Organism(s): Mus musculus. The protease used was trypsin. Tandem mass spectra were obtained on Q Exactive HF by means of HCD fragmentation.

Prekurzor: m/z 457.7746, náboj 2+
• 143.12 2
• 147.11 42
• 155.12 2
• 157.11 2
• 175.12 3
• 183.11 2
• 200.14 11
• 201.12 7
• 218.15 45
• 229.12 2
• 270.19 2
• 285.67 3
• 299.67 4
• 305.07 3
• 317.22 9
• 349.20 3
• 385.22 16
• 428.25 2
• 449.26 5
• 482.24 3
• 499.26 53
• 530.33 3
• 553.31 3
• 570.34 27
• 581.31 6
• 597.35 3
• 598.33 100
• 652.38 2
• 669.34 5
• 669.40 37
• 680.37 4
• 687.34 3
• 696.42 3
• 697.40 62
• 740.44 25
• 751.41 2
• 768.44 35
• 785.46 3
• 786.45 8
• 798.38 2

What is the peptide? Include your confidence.
RLDNVVAK (confident, 99%)

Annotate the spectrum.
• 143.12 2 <none>
• 147.11 42 <y1+>
• 155.12 2 <none>
• 157.11 2 <none>
• 175.12 3 <none>
• 183.11 2 <none>
• 200.14 11 <y2-H2O+>
• 201.12 7 <y2-NH3+>
• 218.15 45 <y2+>
• 229.12 2 <internal-LD>
• 270.19 2 <b2+>
• 285.67 3 <none>
• 299.67 4 <b5++>
• 305.07 3 <none>
• 317.22 9 <y3+>
• 349.20 3 <b6++>
• 385.22 16 <b3+>
• 428.25 2 <none>
• 449.26 5 <precursor-NH3++>
• 482.24 3 <b4-NH3+>
• 499.26 53 <b4+>
• 530.33 3 <y5+>
• 553.31 3 <none>
• 570.34 27 <a5+>
• 581.31 6 <b5-NH3+>
• 597.35 3 <none>
• 598.33 100 <b5+>
• 652.38 2 <none>
• 669.34 5 <none>
• 669.40 37 <a6+>
• 680.37 4 <b6-NH3+>
• 687.34 3 <none>
• 696.42 3 <none>
• 697.40 62 <b6+>
• 740.44 25 <a7+>
• 751.41 2 <b7-NH3+>
• 768.44 35 <b7+>
• 785.46 3 <none>
• 786.45 8 <none>
• 798.38 2 <none>